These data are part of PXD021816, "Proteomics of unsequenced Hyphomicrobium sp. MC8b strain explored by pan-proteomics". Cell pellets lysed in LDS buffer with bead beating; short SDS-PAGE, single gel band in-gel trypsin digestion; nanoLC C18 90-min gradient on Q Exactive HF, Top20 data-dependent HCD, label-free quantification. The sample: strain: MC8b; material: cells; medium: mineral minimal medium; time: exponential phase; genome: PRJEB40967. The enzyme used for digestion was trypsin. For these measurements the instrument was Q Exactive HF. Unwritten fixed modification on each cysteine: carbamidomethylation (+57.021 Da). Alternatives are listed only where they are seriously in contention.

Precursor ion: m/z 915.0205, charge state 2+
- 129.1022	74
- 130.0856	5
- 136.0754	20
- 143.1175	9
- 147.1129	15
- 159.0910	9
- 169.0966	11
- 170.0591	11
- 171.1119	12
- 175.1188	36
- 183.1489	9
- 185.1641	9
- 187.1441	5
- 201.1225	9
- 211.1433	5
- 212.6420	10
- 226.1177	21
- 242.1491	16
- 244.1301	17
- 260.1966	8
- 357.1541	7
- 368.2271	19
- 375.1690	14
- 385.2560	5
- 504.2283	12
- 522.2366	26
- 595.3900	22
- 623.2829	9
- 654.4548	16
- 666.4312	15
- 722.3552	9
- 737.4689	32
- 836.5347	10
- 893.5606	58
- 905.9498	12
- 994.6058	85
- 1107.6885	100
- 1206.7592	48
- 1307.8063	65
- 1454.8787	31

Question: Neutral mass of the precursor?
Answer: From (m/z − 1.00728) × 2 we get 1828.026 Da.

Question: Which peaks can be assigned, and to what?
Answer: 143.1175 internal VA-28 | 169.0966 internal AP | 171.1119 internal VA | 175.1188 y1 | 183.1489 internal PL-28 | 201.1225 internal TV | 211.1433 internal PL | 242.1491 internal VAA | 244.1301 internal DK | 368.2271 y3-17 | 375.1690 b3 | 385.2560 y3 | 504.2283 b4-18 | 522.2366 b4 | 595.3900 y5 | 623.2829 b5 | 666.4312 y6 | 722.3552 b6 | 737.4689 y7 | 836.5347 y8 | 893.5606 y9 | 994.6058 y10 | 1107.6885 y11 | 1206.7592 y12 | 1307.8063 y13 | 1454.8787 y14

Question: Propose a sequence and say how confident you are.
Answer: MDKFTVLTGVAAPLPIR, near certain, 99%

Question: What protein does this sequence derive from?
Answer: 3-isopropylmalate dehydratase small subunit (leuD, A0A1I7NT75, Hyphomicrobium facile), residues 1 to 17 (shared; other genes: 1).

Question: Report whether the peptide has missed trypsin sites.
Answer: 1 altogether: after K3.

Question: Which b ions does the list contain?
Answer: b3, b4, b5 and b6.

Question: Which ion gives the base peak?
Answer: Ion y11 is the peak at m/z 1107.6885: the last 11 residues (LTGVAAPLPIR), charge 1+.